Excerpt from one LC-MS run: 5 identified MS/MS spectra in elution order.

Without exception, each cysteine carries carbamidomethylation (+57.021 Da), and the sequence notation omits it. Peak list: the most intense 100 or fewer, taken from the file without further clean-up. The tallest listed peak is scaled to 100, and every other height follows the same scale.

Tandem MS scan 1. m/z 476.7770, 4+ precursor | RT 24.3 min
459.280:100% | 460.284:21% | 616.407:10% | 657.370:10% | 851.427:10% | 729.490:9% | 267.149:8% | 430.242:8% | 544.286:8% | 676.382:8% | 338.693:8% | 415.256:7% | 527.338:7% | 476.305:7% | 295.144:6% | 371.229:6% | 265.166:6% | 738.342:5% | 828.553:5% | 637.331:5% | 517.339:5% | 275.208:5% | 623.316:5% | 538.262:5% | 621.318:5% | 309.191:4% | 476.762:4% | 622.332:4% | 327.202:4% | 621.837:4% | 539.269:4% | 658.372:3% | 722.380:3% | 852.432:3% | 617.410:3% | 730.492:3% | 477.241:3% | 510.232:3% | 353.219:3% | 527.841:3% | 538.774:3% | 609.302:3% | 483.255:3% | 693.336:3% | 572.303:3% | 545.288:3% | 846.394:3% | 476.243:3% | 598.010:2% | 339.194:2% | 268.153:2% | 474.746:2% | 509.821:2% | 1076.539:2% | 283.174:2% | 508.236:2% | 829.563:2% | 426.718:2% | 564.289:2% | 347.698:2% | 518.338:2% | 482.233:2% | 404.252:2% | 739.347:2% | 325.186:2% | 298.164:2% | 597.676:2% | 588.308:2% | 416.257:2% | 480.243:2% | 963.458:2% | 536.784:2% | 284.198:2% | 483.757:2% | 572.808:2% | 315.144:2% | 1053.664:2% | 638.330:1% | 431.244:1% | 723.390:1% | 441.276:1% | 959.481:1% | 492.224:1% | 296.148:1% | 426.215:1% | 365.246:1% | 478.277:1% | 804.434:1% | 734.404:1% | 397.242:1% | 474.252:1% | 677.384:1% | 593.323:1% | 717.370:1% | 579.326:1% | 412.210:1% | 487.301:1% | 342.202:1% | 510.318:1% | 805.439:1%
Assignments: y2+ = 275.208, y3+ = 404.252, y4+ = 517.339, y5+ = 616.407, y6+ = 729.490, y6++ = 365.246, y7+ = 828.553, y9+ = 1053.664, y9++ = 527.338, y16+++ = 597.676, b5+ = 510.232, b6+ = 623.316, b7+ = 722.380, b8+ = 851.427, b8++ = 426.215, b9++ = 474.746, b10+ = 1076.539, b10++ = 538.774, b11++ = 588.308, b5-H2O+ = 492.224, internal PQV = 325.186, internal IVE = 342.202, internal LEK-H2O = 353.219, internal LEK = 371.229, y4+ isotope = 518.338, y9++ isotope = 527.841, y16+++ isotope = 598.010, y5+ isotope = 617.410, b7+ isotope = 723.390, y6+ isotope = 730.492, y7+ isotope = 829.563, b8+ isotope = 852.432
Ranking:
#1 LDGHSIVEPQVIVLEKK	0.99
Share of listed intensity explained: 26% | Neutral mass: 1903.079 Da
Likely co-fragmented peptide: RMYGLLENQFR (3+, m/z 476.25): b4+ = 508.236, y4+ = 564.289, b5+ = 621.318, y5+ = 693.336, b6+ = 734.404

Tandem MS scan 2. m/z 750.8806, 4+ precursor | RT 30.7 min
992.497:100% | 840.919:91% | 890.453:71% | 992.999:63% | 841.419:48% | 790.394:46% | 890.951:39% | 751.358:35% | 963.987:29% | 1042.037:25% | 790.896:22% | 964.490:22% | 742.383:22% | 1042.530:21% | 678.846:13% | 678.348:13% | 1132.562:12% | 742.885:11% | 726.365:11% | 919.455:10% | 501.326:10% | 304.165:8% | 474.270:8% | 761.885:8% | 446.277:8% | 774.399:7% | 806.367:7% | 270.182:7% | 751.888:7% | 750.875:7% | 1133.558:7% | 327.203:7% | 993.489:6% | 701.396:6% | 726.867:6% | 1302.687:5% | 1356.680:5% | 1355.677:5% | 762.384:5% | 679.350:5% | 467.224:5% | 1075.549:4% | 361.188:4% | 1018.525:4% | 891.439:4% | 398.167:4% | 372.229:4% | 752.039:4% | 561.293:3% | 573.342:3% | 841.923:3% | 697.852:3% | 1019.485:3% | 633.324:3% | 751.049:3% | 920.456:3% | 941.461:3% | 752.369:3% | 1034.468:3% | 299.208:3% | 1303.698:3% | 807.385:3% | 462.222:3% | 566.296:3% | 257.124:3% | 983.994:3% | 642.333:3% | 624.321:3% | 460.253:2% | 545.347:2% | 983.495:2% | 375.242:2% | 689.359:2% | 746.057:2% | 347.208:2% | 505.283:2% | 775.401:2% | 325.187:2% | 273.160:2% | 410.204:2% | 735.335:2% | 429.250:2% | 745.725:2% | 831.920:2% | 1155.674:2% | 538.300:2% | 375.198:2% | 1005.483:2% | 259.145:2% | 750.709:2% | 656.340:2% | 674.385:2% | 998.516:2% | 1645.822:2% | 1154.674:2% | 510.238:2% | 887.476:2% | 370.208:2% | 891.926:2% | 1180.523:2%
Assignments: y4+ = 462.222, y5+ = 561.293, y7+ = 774.399, y8+ = 887.476, y14+ = 1355.677, y14++ = 678.348, b9+ = 1034.468, b16+ = 1645.822, y23-NH3++ = 1075.549, b6-H2O+ = 656.340, b18-H2O++ = 891.439, y14++ isotope = 678.846, y14++ 2nd isotope = 679.350, y7+ isotope = 775.401, y14+ isotope = 1356.680
Ranking:
#1 EVKPGYCAEVVGLSGVPGAGDAINVVADEK	0.90
Share of listed intensity explained: 7% | Neutral mass: 2999.493 Da

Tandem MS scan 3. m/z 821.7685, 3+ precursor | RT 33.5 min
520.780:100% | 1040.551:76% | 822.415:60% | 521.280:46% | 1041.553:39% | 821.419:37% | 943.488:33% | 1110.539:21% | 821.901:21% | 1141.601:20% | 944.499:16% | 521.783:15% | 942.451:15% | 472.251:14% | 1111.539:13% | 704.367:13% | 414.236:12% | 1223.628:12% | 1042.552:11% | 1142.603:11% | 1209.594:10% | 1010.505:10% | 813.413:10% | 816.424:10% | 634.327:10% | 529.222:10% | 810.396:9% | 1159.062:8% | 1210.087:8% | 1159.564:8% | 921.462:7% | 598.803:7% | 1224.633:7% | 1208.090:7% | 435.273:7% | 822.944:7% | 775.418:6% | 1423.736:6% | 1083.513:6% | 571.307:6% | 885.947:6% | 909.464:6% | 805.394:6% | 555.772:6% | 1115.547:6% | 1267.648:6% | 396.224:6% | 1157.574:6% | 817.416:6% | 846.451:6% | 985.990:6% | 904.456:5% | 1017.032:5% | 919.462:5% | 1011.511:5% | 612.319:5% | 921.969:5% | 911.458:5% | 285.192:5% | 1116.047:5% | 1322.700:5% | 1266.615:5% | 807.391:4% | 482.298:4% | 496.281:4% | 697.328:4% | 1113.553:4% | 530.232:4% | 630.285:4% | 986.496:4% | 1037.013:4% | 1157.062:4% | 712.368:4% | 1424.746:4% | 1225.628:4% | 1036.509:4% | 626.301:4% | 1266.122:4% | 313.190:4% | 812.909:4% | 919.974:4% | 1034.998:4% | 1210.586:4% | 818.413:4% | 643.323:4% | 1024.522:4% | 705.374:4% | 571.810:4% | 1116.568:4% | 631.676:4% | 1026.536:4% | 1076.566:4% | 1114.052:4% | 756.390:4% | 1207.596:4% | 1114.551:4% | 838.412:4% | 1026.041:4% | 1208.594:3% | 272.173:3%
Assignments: y3+ = 435.273, y6+ = 704.367, y7+ = 775.418, y8+ = 846.451, y9+ = 943.488, y9++ = 472.251, y10+ = 1040.551, y10++ = 520.780, y11+ = 1141.601, y11++ = 571.307, b4+ = 313.190, b5+ = 414.236, b10+ = 813.413, b11+ = 942.451, b13+ = 1110.539, b14+ = 1223.628, b15+ = 1322.700, b16+ = 1423.736, y12-NH3++ = 612.319, y21-NH3++ = 1017.032, b5-H2O+ = 396.224, a4+ = 285.192, internal PALVT = 482.298, internal PSSGAE = 529.222, y10++ isotope = 521.280, y10++ 2nd isotope = 521.783, y11++ isotope = 571.810, y6+ isotope = 705.374, y9+ isotope = 944.499, y10+ isotope = 1041.553, y10+ 2nd isotope = 1042.552, b13+ isotope = 1111.539, y11+ isotope = 1142.603, b14+ isotope = 1224.633, b14+ 2nd isotope = 1225.628, b16+ isotope = 1424.746
Ranking:
#1 AAGLTPSSGAEPALVTPPAAPGDFLR	0.99
Share of listed intensity explained: 57% | Neutral mass: 2462.284 Da

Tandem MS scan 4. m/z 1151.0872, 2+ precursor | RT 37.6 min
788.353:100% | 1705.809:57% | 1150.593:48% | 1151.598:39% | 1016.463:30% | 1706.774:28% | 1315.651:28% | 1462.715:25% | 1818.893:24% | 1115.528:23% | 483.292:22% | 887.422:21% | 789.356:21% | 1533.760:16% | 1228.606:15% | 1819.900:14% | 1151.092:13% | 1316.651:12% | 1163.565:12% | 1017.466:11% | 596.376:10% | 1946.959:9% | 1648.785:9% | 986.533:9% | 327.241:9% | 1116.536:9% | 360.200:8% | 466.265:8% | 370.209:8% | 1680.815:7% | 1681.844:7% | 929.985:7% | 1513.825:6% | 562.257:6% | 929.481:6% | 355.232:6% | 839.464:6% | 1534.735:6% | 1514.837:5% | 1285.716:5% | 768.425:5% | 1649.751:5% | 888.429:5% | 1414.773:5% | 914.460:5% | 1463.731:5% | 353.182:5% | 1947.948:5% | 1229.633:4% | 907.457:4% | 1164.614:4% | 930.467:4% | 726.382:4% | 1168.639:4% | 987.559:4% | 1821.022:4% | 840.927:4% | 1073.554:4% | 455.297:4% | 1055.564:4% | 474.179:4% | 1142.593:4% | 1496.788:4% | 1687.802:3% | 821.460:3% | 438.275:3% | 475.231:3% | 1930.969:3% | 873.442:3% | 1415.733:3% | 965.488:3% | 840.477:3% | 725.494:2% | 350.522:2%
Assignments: y3+ = 360.200, y4+ = 475.231, y5+ = 562.257, y7+ = 788.353, y8+ = 887.422, y9+ = 1016.463, y10+ = 1115.528, y11+ = 1228.606, y12+ = 1315.651, y13+ = 1462.715, y14+ = 1533.760, y15+ = 1648.785, y16+ = 1705.809, y17+ = 1818.893, y18+ = 1946.959, b4+ = 355.232, b5+ = 483.292, b6+ = 596.376, b8+ = 768.425, b9+ = 839.464, b10+ = 986.533, b11+ = 1073.554, b13+ = 1285.716, b14+ = 1414.773, b15+ = 1513.825, y16-H2O+ = 1687.802, b5-NH3+ = 466.265, b9-H2O+ = 821.460, b11-H2O+ = 1055.564, b12-H2O+ = 1168.639, b15-NH3+ = 1496.788, a4+ = 327.241, a5+ = 455.297, prec-NH3++ = 1142.593, prec++ = 1151.092, internal GAIQ = 370.209, y7+ isotope = 789.356, y8+ isotope = 888.429, y9+ isotope = 1017.466, y10+ isotope = 1116.536, y12+ isotope = 1316.651, y13+ isotope = 1463.731, b15+ isotope = 1514.837, y17+ isotope = 1819.900, y18+ isotope = 1947.948
Ranking:
#1 IGAIQIGDAFSLVEVPESDANR	0.99
Share of listed intensity explained: 72% | Neutral mass: 2300.160 Da

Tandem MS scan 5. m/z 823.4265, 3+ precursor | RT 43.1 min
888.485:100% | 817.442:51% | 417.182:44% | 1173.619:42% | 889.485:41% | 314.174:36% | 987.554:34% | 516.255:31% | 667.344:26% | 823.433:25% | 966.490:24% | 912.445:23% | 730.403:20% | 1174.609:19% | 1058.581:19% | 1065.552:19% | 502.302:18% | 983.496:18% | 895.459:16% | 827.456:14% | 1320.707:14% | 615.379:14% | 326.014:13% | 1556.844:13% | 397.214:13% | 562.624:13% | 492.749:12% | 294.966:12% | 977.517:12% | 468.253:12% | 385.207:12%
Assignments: y6+ = 502.302, y7+ = 615.379, y8+ = 730.403, y9+ = 817.442, y10+ = 888.485, y11+ = 987.554, y12+ = 1058.581, y13+ = 1173.619, y17+ = 1556.844, b3+ = 314.174, b5+ = 516.255, b9+ = 912.445, b10+ = 983.496, prec+++ = 823.433, internal DVMA = 417.182, y10+ isotope = 889.485
Ranking:
#1 VDVMAPEAVAAQIDAVASDIGAGAVK	0.90
Share of listed intensity explained: 69% | Neutral mass: 2467.258 Da

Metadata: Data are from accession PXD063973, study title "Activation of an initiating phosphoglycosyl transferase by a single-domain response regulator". The sample comes from Myxococcus xanthus DK 1622. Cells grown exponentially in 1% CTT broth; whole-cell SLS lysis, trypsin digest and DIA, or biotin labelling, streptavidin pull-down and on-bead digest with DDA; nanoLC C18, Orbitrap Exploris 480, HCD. Sample conditions: strain: DK1622 background; material: cells. Proteins were cut into peptides with trypsin. Setup: Orbitrap Exploris 480, HCD.